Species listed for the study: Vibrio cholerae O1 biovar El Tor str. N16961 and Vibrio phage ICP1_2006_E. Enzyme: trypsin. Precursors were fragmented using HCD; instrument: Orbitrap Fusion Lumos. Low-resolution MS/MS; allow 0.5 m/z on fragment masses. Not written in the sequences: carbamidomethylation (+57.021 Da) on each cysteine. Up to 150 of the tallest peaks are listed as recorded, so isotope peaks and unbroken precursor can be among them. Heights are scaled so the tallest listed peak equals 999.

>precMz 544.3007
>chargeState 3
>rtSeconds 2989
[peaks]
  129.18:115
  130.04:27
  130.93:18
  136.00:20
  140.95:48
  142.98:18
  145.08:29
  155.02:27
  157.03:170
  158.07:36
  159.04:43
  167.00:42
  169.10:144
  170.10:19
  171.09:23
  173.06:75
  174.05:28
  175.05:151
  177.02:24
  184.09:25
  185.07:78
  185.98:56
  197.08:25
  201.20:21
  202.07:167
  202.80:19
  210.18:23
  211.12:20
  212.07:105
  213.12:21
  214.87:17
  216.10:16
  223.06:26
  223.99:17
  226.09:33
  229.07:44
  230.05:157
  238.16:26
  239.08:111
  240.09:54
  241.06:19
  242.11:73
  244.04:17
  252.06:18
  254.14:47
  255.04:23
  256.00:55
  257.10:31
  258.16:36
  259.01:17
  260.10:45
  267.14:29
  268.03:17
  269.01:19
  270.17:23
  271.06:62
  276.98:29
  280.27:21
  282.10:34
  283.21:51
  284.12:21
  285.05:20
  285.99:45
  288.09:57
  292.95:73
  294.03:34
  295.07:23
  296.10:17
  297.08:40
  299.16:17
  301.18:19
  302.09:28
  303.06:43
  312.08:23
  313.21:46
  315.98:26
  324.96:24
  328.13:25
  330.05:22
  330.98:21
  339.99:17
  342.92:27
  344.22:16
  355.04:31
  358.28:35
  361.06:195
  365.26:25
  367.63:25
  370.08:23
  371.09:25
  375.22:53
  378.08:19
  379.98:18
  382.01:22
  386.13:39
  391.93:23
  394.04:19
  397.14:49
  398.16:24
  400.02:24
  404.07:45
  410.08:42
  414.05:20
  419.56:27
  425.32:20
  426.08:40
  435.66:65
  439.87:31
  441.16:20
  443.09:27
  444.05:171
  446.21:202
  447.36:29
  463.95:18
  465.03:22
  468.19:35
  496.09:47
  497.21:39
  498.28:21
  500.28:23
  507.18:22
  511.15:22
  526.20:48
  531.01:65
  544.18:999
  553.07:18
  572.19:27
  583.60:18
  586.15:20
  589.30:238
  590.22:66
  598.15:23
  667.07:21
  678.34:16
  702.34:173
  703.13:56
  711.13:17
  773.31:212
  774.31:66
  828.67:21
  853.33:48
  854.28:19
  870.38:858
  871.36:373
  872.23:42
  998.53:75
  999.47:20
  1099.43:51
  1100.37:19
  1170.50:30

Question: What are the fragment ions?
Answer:
y1 +R 175.05
y2 +L 288.09
y3 +S 375.22
y4 +A 446.21
y5 +E(+14.02) 589.30
y6 +I 702.34
y7 +A 773.31
y8 +P 870.38
y9 +K 998.53
b2 +SN 202.07
b3 +T 303.06
y1-H2O 157.03
b2-NH3 185.07
y4+i 447.36
y5+i 590.22
y7+i 774.31
y8+i 871.36
y9+i 999.47

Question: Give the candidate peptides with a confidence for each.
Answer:
1) SNTGTATKPAIE(+14.02)ASLR | probable, 90%